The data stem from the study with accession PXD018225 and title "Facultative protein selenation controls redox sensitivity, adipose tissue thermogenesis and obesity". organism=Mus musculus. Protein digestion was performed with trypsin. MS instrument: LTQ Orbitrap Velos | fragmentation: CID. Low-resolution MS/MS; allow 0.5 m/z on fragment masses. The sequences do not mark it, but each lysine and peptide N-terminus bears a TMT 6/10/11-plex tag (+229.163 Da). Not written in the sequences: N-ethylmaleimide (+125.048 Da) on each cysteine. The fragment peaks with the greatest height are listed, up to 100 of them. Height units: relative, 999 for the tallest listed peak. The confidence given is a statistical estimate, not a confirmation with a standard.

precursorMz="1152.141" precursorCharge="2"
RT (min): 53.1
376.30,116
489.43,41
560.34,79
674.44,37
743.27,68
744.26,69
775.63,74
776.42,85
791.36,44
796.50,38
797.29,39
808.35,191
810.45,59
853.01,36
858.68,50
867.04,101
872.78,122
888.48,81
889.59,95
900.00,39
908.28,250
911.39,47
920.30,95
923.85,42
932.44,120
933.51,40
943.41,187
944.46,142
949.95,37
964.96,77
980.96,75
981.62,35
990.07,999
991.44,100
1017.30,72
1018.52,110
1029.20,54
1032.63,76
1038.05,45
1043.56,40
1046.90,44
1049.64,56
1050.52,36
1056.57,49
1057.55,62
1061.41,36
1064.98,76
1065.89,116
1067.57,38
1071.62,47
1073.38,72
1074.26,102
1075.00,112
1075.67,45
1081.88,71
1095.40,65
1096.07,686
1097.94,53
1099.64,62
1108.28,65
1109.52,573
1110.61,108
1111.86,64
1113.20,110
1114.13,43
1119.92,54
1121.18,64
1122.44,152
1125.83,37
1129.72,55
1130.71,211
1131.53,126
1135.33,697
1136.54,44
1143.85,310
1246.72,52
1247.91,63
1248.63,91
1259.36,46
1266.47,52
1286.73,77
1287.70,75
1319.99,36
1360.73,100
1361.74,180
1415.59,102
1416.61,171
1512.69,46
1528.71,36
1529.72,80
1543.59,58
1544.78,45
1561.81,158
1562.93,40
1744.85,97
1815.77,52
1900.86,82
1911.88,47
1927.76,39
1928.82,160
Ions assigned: 376.30: y1 +K | 489.43: y2 +I | 560.34: y3 +A | 674.44: y4 +N | 775.63: y5 +T | 888.48: y6 +L | 1360.73: y10 | 743.27: b4 | 943.41: b6 +AE | 1056.57: b7 +L | 1286.73: b9 +TE | 1415.59: b10 +E | 1528.71: b11 +L | 872.78: b13++ +TN | 908.28: b14++ +A | 796.50: b5-H2O | 797.29: b5-NH3 | 944.46: b6 13C | 1287.70: b9 13C
Likeliest peptide: NRNEAELTEELTNAIK
ID confidence: 0.99
Formula: C92[13C]8H169N25[15N]2O34; Calculated monoisotopic mass: 2302.2534 Da; Intensity explained: 16%; Bonds covered: 10 of 15; From protein: Interferon-induced very large GTPase 1 (Gvin1, Q80SU7); Order not shown by the fragments: N1-E4, A5-E6, T8-E9